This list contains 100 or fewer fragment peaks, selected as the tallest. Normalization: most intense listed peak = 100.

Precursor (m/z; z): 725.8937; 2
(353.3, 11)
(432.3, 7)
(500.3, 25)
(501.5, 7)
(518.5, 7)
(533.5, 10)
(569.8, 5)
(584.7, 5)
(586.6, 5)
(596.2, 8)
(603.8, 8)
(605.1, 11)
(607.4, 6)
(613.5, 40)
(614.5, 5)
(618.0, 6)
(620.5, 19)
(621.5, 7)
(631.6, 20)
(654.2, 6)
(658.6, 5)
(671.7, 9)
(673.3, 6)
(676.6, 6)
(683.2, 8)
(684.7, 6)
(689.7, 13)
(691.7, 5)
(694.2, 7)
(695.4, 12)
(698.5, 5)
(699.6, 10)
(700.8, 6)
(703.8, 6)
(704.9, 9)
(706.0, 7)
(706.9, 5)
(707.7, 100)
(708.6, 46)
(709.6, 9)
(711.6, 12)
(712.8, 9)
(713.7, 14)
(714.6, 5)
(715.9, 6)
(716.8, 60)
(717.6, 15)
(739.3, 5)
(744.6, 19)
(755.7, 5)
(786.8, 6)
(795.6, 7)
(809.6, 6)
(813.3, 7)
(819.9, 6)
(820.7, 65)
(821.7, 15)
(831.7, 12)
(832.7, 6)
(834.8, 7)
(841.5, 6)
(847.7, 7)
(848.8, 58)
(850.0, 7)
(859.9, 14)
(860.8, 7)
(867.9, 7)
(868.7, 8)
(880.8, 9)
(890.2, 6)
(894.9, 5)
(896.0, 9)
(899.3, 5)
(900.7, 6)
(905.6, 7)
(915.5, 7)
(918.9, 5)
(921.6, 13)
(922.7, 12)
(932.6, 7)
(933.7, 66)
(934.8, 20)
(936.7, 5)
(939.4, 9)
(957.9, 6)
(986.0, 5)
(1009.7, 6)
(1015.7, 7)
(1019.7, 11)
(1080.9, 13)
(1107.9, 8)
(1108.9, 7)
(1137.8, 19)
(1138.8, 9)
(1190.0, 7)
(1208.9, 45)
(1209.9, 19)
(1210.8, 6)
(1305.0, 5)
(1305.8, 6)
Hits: {"EIAGFLLSSTGLDK": "99%"}
Elemental formula: C65H107N15O22
Calculated mass: 1449.7715 Da
Error: +0.9 ppm
Backbone bonds with an ion: 10 of 13
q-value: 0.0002
Residues the ladder does not order: E1-I2, G11-L12, D13-K14
Assigned peaks: 353.3 -> b4-H2O+ | 518.5 -> b5+ | 533.5 -> y5+ | 596.2 -> y12-H2O++ | 605.1 -> y12++ | 613.5 -> b6-H2O+ | 614.5 -> b6-H2O+ isotope | 620.5 -> y6+ | 621.5 -> y6+ isotope | 631.6 -> b6+ | 707.7 -> y7+ | 708.6 -> y7+ isotope | 716.8 -> precursor-H2O++ | 744.6 -> b7+ | 820.7 -> y8+ | 821.7 -> y8+ isotope | 831.7 -> b8+ | 832.7 -> b8+ isotope | 900.7 -> b9-H2O+ | 933.7 -> y9+ | 934.8 -> y9+ isotope | 1019.7 -> b10+ | 1080.9 -> y10+ | 1137.8 -> y11+ | 1138.8 -> y11+ isotope | 1190.0 -> b12+ | 1208.9 -> y12+ | 1209.9 -> y12+ isotope

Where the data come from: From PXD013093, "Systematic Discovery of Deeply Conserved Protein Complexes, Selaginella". This one is from Selaginella moellendorffii. Protein cleavage by trypsin. Spectra from Orbitrap Fusion Lumos. Fragment m/z values are accurate only to about 0.5.